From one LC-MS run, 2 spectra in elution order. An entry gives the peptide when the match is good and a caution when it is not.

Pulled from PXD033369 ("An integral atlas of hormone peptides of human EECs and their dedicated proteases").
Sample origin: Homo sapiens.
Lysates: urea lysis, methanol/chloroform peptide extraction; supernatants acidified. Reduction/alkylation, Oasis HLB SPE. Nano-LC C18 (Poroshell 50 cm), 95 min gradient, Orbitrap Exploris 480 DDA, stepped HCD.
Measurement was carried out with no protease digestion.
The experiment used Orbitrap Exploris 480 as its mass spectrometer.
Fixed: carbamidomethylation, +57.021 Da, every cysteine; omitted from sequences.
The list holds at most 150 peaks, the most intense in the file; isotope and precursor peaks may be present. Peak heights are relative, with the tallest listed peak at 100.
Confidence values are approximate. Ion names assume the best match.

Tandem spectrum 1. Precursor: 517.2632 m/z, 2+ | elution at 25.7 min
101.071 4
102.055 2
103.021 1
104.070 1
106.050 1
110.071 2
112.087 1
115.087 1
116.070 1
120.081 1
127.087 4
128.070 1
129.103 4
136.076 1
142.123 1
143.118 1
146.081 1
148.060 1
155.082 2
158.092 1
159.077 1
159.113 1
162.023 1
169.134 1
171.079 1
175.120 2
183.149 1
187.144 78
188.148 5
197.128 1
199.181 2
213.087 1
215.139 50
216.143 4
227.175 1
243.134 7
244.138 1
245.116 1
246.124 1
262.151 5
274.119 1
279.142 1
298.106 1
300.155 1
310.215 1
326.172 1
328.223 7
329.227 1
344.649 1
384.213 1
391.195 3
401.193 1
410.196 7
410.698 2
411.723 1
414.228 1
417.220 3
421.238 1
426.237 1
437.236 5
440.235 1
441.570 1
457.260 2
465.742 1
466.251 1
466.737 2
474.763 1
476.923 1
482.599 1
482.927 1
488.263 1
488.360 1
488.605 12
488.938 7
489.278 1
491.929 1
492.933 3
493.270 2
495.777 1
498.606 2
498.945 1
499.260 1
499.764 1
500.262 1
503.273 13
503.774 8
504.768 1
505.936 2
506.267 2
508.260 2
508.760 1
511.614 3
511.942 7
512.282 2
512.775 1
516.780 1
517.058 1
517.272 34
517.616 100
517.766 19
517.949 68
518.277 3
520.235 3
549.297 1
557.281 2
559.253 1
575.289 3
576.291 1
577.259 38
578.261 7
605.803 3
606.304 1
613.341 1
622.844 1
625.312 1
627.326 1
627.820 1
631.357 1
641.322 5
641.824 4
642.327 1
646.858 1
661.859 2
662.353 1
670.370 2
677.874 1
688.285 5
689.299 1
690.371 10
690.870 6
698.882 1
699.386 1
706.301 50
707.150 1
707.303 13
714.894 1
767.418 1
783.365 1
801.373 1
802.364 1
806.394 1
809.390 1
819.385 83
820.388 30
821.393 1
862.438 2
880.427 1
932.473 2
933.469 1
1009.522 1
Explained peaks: 175.120 is y1 +R | 262.151 is y2 +S | 391.195 is y3 +E | 520.235 is y4 +E | 577.259 is y5 +G | 706.301 is y6 +E | 819.385 is y7 +L | 410.196 is y7²⁺ | 932.473 is y8 +L | 466.737 is y8²⁺ | 215.139 is b2 +TL | 328.223 is b3 +L | 158.092 is y1-NH3 | 244.138 is y2-H2O | 559.253 is y5-H2O | 688.285 is y6-H2O | 344.649 is y6-H2O²⁺ | 801.373 is y7-H2O | 802.364 is y7-NH3 | 401.193 is y7-H2O²⁺ | 197.128 is b2-H2O | 310.215 is b3-H2O | 187.144 is a2 | 508.260 is prec-H2O²⁺ | 199.181 is LL-CO internal | 227.175 is LL internal | 243.134 is LE internal | 300.155 is LEG internal | 102.055 is imm. E | 112.087 is imm. R-NH3 | 188.148 is a2 isotope | 216.143 is b2 isotope | 329.227 is b3 isotope | 410.698 is y7²⁺ isotope | 508.760 is prec-H2O²⁺ isotope | 578.261 is y5 isotope | 707.303 is y6 isotope | 820.388 is y7 isotope | 821.393 is y7 2nd isotope | 933.469 is y8 isotope
Best hit: TLLEGEESR
Reliability: firm
Runners-up: -

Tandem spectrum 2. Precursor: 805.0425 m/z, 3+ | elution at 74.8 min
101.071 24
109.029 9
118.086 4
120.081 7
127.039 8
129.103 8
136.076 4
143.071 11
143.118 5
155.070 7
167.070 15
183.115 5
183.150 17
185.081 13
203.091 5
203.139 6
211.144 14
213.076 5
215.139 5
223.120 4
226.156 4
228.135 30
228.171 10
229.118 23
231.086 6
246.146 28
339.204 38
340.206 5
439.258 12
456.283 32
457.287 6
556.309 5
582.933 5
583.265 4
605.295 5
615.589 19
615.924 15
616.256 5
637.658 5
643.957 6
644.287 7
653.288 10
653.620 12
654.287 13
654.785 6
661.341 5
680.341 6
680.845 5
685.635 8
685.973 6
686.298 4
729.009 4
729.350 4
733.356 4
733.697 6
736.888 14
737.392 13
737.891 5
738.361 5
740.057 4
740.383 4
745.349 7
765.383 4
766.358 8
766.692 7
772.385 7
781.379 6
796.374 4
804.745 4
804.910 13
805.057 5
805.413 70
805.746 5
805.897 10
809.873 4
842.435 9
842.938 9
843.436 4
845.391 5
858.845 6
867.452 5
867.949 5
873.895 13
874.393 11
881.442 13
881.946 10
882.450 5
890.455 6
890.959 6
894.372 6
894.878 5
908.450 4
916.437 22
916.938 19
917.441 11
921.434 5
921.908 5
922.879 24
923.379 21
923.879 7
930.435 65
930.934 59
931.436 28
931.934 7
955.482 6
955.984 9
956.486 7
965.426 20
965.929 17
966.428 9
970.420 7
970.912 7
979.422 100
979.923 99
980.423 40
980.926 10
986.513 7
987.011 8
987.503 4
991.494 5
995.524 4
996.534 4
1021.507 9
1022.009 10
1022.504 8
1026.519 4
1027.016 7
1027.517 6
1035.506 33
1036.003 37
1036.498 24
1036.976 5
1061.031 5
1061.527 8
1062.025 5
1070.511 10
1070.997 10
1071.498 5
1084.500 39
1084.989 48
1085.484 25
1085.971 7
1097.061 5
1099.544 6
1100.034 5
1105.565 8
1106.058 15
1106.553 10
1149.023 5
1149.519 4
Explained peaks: -
Best hit: unassigned